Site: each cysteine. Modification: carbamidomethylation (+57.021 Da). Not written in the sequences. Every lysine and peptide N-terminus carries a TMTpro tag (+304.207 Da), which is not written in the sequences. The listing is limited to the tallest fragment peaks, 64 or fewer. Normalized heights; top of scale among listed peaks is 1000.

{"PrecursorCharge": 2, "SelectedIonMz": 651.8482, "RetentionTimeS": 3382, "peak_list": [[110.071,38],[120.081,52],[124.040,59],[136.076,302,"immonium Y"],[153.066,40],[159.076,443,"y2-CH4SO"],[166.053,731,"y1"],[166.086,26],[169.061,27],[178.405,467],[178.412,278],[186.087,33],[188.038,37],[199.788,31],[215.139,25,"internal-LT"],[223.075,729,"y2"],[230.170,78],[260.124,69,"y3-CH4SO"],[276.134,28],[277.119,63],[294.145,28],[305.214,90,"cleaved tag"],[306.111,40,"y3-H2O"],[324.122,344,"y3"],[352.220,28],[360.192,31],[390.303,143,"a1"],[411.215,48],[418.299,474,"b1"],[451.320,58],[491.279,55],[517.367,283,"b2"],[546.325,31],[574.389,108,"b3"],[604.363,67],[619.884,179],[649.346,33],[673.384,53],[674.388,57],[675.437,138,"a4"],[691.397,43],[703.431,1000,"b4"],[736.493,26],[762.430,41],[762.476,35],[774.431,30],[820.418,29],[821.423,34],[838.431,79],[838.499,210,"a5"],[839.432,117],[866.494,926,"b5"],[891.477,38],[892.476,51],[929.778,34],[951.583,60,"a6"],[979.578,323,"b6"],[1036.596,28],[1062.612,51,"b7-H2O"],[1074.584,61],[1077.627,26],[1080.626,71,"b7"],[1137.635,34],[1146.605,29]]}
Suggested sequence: IVGEYLTGM(ox) [secure, 99%]
Mods: oxidation on M9 | Monoisotopic mass: 1301.6862 Da | Mass error: -3.3 ppm | Backbone bonds with an ion: 8 of 8 | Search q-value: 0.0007 | Protein: [Pyruvate dehydrogenase [acetyl-transferring]]-phosphatase 1, mitochondrial (PDP1, Q9P0J1) | Protein positions: 432-440 | Measured neutral mass: 1301.682 Da | Stretches of unproven order: none

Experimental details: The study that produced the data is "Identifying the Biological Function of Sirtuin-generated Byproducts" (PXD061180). Taxon: Homo sapiens. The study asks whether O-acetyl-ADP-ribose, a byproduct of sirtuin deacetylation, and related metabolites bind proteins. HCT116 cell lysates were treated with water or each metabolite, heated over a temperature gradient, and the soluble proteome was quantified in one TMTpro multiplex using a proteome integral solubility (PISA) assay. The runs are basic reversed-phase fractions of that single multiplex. Recorded for this sample: strain: HCT116; material: cell lysate; extract: soluble fraction after 48-58 °C heat gradient; multiplexed treatments: water control, O-acetyl-ADP-ribose, ADP-ribose, nicotinamide, NAD, AMP (1 mM each). Digestion protease: trypsin. Recorded with HCD fragmentation (instrument: Orbitrap Fusion Lumos).